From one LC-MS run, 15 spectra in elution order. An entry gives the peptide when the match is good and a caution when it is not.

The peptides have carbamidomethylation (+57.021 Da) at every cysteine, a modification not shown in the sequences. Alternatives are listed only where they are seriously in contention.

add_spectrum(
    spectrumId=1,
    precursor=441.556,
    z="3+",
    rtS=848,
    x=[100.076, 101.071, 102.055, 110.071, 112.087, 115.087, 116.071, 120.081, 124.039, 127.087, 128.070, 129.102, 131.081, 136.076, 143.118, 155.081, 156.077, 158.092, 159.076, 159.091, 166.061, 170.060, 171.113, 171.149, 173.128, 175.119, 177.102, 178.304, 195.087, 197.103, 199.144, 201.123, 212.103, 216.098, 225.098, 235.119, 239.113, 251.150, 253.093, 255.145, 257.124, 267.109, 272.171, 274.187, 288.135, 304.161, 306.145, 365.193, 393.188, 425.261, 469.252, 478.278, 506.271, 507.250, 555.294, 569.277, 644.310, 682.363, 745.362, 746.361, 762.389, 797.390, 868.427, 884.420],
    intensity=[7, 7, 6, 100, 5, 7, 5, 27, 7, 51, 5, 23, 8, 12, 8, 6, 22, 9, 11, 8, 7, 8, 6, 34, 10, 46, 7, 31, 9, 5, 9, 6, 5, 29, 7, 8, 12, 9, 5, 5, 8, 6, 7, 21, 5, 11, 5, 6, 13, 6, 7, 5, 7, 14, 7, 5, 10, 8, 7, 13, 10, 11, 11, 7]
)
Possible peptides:
#1 VVSAGM[Oxidation]PTGHITH - 45%
Precursor neutral mass: 1321.646 Da
Fragment annotation: 156.077: y(1), 257.124: y(2), 762.389: y(7), 199.144: b(2), 239.113: y(2)-H2O, 171.149: a(2), 216.098: internal-SAG, 393.188: internal-PTGH, 506.271: internal-PTGHI, 110.071: imm(H)

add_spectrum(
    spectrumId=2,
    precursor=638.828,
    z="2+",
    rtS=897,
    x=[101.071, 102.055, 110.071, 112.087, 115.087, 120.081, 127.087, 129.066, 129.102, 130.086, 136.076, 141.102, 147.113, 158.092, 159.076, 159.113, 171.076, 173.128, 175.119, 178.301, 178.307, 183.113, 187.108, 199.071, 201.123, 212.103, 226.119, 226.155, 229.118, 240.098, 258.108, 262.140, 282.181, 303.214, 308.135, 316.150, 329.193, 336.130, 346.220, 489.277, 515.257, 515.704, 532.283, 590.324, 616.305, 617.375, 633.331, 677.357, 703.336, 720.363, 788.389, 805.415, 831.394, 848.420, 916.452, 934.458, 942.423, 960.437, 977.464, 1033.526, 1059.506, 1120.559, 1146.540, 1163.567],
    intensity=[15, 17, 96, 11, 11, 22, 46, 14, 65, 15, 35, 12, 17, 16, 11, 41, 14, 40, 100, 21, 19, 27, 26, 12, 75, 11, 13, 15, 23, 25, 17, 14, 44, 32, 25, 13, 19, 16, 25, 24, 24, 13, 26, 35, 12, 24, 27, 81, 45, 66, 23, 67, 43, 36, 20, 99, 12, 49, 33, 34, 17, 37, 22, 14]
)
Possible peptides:
#1 ISVEQSTGEK[Carbamyl]R - 90%
Formula: C51H89N17O21
Cleavages seen: 9 of 10
Source protein: RRM domain-containing protein (O3P69_016372, A0AAW0TDX0)
Organism: Scylla paramamosain
Precursor neutral mass: 1275.641 Da
Fragment annotation: 175.119: y(1), 346.220: y(2), 532.283: y(4), 633.331: y(5), 720.363: y(6), 848.420: y(7), 977.464: y(8), 1163.567: y(10), 201.123: b(2), 158.092: y(1)-NH3, 329.193: y(2)-NH3, 515.257: y(4)-NH3, 616.305: y(5)-NH3, 703.336: y(6)-NH3, 831.394: y(7)-NH3, 960.437: y(8)-NH3, 1059.506: y(9)-NH3, 1146.540: y(10)-NH3, 183.113: b(2)-H2O, 282.181: b(3)-H2O, 173.128: a(2), 316.150: internal-SVE, 101.071: imm(Q), 102.055: imm(E), 112.087: imm(R-NH3)

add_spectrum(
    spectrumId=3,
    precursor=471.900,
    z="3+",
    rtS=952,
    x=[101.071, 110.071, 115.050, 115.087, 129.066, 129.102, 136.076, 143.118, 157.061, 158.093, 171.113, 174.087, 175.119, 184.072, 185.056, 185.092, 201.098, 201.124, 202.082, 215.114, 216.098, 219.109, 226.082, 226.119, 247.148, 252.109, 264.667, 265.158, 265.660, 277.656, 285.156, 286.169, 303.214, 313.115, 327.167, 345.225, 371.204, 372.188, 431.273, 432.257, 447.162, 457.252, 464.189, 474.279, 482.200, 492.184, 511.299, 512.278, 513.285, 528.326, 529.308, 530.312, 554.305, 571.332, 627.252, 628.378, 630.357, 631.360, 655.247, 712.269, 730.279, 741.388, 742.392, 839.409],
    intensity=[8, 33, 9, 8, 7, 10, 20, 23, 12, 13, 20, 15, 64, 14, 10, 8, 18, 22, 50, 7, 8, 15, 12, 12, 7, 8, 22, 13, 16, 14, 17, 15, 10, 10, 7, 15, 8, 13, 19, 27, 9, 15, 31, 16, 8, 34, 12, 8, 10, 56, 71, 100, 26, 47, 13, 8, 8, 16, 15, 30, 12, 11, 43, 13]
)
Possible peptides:
#1 EENHYGIPQK[Carbamyl]R - 40%
Precursor neutral mass: 1412.678 Da
Fragment annotation: 175.119: y(1), 474.279: y(3), 571.332: y(4), 286.169: y(4)^2+, 730.279: b(6), 158.093: y(1)-NH3, 457.252: y(3)-NH3, 554.305: y(4)-NH3, 277.656: y(4)-NH3^2+, 492.184: b(4)-H2O, 655.247: b(5)-H2O, 712.269: b(6)-H2O, 101.071: imm(Q), 110.071: imm(H), 136.076: imm(Y)

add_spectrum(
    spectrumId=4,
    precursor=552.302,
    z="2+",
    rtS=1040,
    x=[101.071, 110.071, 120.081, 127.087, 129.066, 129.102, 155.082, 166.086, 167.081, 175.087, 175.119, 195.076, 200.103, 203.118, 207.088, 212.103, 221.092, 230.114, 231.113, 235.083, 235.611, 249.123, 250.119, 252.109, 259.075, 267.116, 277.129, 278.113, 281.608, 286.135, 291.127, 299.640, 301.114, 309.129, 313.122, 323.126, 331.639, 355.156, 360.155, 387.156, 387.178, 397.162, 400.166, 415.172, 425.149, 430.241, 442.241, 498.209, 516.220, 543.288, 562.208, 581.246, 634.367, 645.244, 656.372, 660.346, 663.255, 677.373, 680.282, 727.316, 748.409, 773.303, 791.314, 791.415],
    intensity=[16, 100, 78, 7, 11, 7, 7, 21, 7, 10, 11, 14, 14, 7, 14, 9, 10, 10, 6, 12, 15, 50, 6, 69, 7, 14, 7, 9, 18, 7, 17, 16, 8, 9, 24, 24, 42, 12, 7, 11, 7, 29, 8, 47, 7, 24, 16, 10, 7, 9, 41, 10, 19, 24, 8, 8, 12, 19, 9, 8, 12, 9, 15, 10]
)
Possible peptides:
#1 GAALNPK[Carbamyl]YAR - 40%
Precursor neutral mass: 1102.589 Da
Fragment annotation: 175.119: y(1), 677.373: y(5), 791.415: y(6), 129.066: b(2), 200.103: b(3), 660.346: y(5)-NH3, 101.071: a(2)

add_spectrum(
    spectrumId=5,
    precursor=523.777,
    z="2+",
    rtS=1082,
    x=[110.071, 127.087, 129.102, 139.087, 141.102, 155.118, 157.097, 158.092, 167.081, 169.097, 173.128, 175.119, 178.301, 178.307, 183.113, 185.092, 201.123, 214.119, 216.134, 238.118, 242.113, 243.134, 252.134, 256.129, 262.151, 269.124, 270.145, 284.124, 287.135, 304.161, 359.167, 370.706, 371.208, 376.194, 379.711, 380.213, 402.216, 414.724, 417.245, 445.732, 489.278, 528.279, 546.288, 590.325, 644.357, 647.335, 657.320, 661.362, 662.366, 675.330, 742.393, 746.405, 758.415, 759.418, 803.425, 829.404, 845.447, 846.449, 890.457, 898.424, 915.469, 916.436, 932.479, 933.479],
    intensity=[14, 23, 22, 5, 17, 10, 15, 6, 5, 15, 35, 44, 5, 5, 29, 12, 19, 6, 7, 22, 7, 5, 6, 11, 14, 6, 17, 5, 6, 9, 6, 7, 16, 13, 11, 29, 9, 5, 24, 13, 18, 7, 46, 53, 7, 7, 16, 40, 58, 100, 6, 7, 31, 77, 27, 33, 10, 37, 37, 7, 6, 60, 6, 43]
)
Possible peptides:
#1 LEKELEER with an M+1 precursor - 85%
Formula: C44H76N12O17
Cleavages seen: 5 of 7
Precursor neutral mass: 1045.539 Da (M+1 peak)
Fragment annotation: 175.119: y(1), 304.161: y(2), 546.288: y(4), 675.330: y(5), 803.425: y(6), 402.216: y(6)^2+, 243.134: b(2), 742.393: b(6), 158.092: y(1)-NH3, 287.135: y(2)-NH3, 528.279: y(4)-H2O, 657.320: y(5)-H2O

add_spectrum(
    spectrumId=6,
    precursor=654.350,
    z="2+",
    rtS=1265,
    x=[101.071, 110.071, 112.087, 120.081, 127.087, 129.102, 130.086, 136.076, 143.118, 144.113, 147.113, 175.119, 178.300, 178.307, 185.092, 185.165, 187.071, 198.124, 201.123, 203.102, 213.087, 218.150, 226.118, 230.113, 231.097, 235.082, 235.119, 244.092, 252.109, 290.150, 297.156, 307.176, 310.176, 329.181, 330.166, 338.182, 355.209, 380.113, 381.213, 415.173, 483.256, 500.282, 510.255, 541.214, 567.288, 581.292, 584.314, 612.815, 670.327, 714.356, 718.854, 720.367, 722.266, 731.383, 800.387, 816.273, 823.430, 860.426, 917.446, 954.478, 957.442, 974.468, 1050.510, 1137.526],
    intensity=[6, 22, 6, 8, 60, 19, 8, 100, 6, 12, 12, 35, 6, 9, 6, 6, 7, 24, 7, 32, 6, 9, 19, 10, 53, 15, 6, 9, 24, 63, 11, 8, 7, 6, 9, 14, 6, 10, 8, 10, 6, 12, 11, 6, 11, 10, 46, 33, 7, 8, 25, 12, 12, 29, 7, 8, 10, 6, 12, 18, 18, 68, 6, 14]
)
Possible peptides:
#1 K[Carbamyl]AAAENSLVAYK - 25%
Precursor neutral mass: 1306.685 Da
Fragment annotation: 147.113: y(1), 310.176: y(2), 381.213: y(3), 581.292: b(11)^2+, 129.102: y(1)-H2O, 130.086: y(1)-NH3, 226.118: b(2)-NH3, 297.156: b(3)-NH3, 144.113: a(1), 136.076: imm(Y)

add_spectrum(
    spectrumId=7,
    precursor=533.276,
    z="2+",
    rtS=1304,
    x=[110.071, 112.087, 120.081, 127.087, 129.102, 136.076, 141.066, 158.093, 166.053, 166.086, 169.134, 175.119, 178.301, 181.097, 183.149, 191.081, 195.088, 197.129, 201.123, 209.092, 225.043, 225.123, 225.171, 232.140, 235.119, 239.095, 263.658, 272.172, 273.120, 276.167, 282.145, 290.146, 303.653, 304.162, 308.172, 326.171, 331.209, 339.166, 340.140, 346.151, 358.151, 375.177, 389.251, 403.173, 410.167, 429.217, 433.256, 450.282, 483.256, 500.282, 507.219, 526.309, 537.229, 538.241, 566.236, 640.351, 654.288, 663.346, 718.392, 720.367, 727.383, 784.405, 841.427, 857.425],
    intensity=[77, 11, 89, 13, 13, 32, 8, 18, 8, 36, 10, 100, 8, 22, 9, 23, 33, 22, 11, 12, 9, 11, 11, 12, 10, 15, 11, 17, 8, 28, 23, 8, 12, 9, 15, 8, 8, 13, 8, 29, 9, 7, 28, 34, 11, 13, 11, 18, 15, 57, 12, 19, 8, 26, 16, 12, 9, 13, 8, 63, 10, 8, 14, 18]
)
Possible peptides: no confident match
Precursor neutral mass: 1064.537 Da

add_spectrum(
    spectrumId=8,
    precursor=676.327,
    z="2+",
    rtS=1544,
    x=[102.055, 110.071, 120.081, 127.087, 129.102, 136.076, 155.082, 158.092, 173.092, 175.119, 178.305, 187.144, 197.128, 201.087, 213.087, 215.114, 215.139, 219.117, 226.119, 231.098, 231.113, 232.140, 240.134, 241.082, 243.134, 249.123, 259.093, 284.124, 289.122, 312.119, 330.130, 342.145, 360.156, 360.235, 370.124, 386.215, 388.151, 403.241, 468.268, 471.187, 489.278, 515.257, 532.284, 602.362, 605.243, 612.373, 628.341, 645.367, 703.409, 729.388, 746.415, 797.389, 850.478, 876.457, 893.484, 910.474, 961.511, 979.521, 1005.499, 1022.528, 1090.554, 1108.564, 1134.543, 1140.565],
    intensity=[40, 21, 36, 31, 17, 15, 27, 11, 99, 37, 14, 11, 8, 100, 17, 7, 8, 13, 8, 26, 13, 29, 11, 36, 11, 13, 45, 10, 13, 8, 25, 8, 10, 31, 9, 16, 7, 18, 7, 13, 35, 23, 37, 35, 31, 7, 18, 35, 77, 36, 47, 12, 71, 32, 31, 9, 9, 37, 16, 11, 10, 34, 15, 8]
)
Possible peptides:
#1 AEEEFTIEK[Carbamyl]GR - 90%
Formula: C57H90N16O22
Cleavages seen: 9 of 10
Source protein: Uncharacterized protein (O3P69_015884, A0AAW0T7W8)
Organism: Scylla paramamosain
Precursor neutral mass: 1350.639 Da
Fragment annotation: 175.119: y(1), 232.140: y(2), 403.241: y(3), 532.284: y(4), 645.367: y(5), 746.415: y(6), 893.484: y(7), 1022.528: y(8), 201.087: b(2), 330.130: b(3), 158.092: y(1)-NH3, 215.114: y(2)-NH3, 386.215: y(3)-NH3, 515.257: y(4)-NH3, 628.341: y(5)-NH3, 729.388: y(6)-NH3, 876.457: y(7)-NH3, 1005.499: y(8)-NH3, 1134.543: y(9)-NH3, 312.119: b(3)-H2O, 173.092: a(2), 187.144: internal-TI-CO, 197.128: internal-TI-H2O, 215.139: internal-TI, 231.098: internal-EE-CO, 231.113: internal-FT-H2O, 241.082: internal-EE-H2O, 243.134: internal-IE, 249.123: internal-FT, 259.093: internal-EE, 102.055: imm(E), 120.081: imm(F)

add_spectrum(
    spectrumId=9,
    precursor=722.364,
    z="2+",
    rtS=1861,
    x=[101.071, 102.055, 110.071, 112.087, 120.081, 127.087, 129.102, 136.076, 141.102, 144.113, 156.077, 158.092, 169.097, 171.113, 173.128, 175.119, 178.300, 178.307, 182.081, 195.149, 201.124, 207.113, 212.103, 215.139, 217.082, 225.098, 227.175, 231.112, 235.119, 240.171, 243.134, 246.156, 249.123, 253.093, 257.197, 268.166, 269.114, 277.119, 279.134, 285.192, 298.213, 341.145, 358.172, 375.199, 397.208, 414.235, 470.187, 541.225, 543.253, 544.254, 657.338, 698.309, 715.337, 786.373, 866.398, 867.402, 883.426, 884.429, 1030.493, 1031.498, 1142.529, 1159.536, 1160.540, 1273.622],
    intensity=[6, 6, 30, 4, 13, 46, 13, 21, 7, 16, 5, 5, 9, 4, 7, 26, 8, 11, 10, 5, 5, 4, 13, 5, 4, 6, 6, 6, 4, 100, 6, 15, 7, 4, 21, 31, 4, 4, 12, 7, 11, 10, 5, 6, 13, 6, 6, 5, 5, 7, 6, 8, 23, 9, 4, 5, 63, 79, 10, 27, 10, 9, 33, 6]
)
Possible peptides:
#1 K[Carbamyl]IEFPAPNEEAR - 65%
#2 [Carbamyl]-KIEFPAPNEEAR - 5%
Precursor neutral mass: 1442.713 Da
Fragment annotation (first sequence): 175.119: y(1), 246.156: y(2), 375.199: y(3), 715.337: y(6), 358.172: y(6)^2+, 786.373: y(7), 883.426: y(8), 1030.493: y(9), 1159.536: y(10), 285.192: b(2), 414.235: b(3), 158.092: y(1)-NH3, 698.309: y(6)-NH3, 866.398: y(8)-NH3, 268.166: b(2)-NH3, 397.208: b(3)-NH3, 144.113: a(1), 257.197: a(2), 341.145: internal-PNE, 470.187: internal-PNEE, 541.225: internal-PNEEA, 102.055: imm(E), 112.087: imm(R-NH3), 120.081: imm(F)

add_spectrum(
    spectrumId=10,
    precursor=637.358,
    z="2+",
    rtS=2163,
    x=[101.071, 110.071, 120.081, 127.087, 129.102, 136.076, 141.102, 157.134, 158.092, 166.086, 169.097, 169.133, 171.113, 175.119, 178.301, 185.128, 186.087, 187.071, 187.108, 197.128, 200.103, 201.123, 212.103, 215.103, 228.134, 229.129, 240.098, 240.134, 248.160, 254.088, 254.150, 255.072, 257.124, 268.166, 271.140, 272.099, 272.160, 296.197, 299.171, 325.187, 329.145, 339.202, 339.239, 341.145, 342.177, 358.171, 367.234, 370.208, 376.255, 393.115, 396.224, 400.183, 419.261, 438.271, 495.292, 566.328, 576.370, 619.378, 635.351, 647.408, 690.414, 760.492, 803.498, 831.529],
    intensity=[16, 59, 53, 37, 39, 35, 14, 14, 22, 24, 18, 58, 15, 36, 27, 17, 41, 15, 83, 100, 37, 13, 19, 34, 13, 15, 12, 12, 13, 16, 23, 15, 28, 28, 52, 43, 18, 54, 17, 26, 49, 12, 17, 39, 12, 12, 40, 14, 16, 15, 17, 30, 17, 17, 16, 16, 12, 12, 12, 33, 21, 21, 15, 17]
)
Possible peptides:
#1 DVNAAIASIK[Carbamyl]TK - 75%
Precursor neutral mass: 1272.701 Da
Fragment annotation: 248.160: y(2), 419.261: y(3), 619.378: y(5), 690.414: y(6), 803.498: y(7), 215.103: b(2), 329.145: b(3), 400.183: b(4), 129.102: y(1)-H2O, 187.108: a(2)

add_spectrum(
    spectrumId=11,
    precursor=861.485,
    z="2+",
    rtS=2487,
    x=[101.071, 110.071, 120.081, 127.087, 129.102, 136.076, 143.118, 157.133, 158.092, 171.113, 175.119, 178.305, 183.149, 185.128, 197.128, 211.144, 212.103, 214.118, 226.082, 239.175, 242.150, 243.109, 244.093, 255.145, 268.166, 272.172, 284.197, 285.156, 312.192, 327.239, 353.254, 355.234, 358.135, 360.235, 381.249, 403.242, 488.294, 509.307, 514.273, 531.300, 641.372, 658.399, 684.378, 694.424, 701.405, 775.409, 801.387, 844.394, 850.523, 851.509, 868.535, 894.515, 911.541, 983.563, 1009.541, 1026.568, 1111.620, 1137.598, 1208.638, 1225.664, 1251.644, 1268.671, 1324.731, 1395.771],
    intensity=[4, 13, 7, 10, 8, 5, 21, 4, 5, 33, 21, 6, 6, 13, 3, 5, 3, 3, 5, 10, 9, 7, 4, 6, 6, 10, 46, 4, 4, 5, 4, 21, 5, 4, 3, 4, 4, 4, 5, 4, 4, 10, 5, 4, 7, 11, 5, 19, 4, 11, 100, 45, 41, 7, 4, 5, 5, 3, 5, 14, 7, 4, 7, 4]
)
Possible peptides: unknown
Precursor neutral mass: 1720.955 Da

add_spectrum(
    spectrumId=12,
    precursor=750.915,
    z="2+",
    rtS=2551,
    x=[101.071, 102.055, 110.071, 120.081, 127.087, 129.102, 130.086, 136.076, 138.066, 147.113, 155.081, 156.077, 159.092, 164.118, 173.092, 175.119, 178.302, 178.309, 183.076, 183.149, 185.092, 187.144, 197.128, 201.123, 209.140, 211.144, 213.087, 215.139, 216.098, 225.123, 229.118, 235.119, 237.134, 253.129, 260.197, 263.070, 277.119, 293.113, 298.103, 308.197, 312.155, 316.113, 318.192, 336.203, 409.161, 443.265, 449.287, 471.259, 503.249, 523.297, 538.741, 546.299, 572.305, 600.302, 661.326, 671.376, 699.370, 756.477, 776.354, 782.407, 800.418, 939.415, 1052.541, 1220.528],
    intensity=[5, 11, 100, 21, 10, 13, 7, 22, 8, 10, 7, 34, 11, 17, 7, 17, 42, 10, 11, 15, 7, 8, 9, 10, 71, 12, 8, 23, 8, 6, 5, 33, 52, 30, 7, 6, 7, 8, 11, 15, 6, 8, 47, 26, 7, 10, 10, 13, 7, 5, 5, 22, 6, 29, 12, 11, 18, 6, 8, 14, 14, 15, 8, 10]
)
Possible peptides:
#1 HVVLPPLYEVTPH - 99%
Formula: C72H109N17O18
Cleavages seen: 6 of 12
Precursor neutral mass: 1499.815 Da
Termini: one end was not made by the enzyme
Fragment annotation: 156.077: y(1), 253.129: y(2), 1052.541: y(9), 237.134: b(2), 336.203: b(3), 449.287: b(4), 756.477: b(7), 138.066: y(1)-H2O, 235.119: y(2)-H2O, 318.192: b(3)-H2O, 209.140: a(2), 308.197: internal-LPP, 471.259: internal-PPLY, 503.249: internal-PLYE, 600.302: internal-PPLYE, 699.370: internal-PPLYEV, 102.055: imm(E), 110.071: imm(H), 136.076: imm(Y)

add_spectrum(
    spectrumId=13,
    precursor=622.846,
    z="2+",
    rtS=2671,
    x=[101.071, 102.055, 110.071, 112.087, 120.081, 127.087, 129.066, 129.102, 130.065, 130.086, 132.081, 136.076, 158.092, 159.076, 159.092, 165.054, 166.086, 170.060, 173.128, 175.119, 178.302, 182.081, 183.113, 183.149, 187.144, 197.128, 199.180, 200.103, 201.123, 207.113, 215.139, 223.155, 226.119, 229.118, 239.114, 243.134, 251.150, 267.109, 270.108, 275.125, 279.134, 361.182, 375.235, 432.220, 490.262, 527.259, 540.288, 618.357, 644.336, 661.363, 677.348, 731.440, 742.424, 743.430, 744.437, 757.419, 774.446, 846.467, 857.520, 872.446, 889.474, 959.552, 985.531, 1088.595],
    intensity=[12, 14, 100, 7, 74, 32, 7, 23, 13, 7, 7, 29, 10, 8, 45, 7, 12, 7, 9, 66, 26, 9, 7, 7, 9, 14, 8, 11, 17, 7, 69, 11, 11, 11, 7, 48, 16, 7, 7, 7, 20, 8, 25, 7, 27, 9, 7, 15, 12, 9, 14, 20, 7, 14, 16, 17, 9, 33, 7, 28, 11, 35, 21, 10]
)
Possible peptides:
#1 LELDLK[Carbamyl]DVTR - 75%
#2 [Carbamyl]-LELDLKDVTR - 10%
Source protein: MOSC domain-containing protein (O3P69_015956, A0AAW0T996)
Organism: Scylla paramamosain
Precursor neutral mass: 1243.677 Da
Fragment annotation (first sequence): 175.119: y(1), 375.235: y(3), 490.262: y(4), 661.363: y(5), 774.446: y(6), 889.474: y(7), 243.134: b(2), 158.092: y(1)-NH3, 644.336: y(5)-NH3, 757.419: y(6)-NH3, 872.446: y(7)-NH3, 985.531: y(8)-NH3, 215.139: a(2), 102.055: imm(E), 112.087: imm(R-NH3)

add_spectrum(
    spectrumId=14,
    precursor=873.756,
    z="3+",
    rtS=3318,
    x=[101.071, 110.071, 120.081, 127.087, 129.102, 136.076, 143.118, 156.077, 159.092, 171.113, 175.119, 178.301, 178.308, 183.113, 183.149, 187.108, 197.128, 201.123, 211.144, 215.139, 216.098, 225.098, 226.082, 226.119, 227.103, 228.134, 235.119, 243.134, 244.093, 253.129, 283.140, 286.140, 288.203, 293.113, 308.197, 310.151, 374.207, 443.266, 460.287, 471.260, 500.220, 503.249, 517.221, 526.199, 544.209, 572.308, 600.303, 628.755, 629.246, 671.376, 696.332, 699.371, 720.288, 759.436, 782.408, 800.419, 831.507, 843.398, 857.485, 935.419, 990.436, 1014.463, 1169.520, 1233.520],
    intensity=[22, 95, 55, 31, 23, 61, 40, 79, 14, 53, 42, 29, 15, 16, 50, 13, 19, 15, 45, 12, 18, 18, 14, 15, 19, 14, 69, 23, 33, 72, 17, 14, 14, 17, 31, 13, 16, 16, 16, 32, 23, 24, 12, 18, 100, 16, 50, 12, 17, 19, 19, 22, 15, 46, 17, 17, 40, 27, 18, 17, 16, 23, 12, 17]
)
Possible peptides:
#1 TVISGGRGMKN[Deamidated]GENFEMLYSLADK with an M+1 precursor - 30%
#2 TVISGGRGMKNGEN[Deamidated]FEMLYSLADK with an M+1 precursor - 5%
#3 SFRGVSDGAGAVAEGTPEGAGGEGRTAR - 5%
Precursor neutral mass: 2618.246 Da (M+1 peak)
Fragment annotation (first sequence): 201.123: b(2), 671.376: b(7), 129.102: y(1)-H2O, 183.113: b(2)-H2O, 120.081: imm(F), 136.076: imm(Y)

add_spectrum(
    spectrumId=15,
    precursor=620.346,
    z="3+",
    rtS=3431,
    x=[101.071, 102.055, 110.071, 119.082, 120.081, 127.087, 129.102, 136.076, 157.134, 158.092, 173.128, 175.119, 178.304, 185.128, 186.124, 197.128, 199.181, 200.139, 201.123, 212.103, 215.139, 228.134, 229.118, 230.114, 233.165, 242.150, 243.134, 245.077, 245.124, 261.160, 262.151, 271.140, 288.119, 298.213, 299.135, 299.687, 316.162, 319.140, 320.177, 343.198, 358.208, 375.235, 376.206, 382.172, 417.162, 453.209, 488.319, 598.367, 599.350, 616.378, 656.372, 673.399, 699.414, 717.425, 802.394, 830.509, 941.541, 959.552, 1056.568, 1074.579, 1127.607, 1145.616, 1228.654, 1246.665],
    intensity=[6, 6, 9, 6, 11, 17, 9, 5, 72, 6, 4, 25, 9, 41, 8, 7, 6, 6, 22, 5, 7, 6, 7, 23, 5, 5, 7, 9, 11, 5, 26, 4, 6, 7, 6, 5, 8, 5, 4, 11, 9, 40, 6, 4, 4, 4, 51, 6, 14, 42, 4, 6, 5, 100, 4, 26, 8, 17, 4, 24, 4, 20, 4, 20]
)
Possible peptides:
#1 AILSGK[Carbamyl]TADEITQILSR - 90%
Formula: C79H139N23O28
Cleavages seen: 13 of 16
Source protein: Uncharacterized protein (D2DT04)
Organism: Scylla paramamosain
Precursor neutral mass: 1858.016 Da
Fragment annotation: 175.119: y(1), 262.151: y(2), 375.235: y(3), 488.319: y(4), 616.378: y(5), 717.425: y(6), 830.509: y(7), 959.552: y(8), 1074.579: y(9), 1145.616: y(10), 1246.665: y(11), 185.128: b(2), 298.213: b(3), 158.092: y(1)-NH3, 245.124: y(2)-NH3, 358.208: y(3)-NH3, 598.367: y(5)-H2O, 599.350: y(5)-NH3, 299.687: y(5)-H2O^2+, 699.414: y(6)-H2O, 941.541: y(8)-H2O, 1056.568: y(9)-H2O, 1127.607: y(10)-H2O, 1228.654: y(11)-H2O, 157.134: a(2), 173.128: internal-LS-CO, 197.128: internal-IT-H2O, 201.123: internal-LS, 212.103: internal-TQ-H2O, 215.139: internal-IT, 230.114: internal-TQ, 242.150: internal-QI, 243.134: internal-EI, 245.077: internal-DE, 288.119: internal-TAD, 316.162: internal-SGK[Carbamyl], 343.198: internal-ITQ, 417.162: internal-TADE, 101.071: imm(Q), 102.055: imm(E)

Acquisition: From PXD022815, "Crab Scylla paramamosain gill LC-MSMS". The sample analysed here came from Scylla paramamosain. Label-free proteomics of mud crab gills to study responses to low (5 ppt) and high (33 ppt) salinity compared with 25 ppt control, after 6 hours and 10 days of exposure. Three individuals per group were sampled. Enzymatic digestion was performed using trypsin. Spectra were acquired by HCD fragmentation; the instrument was Orbitrap Fusion Lumos.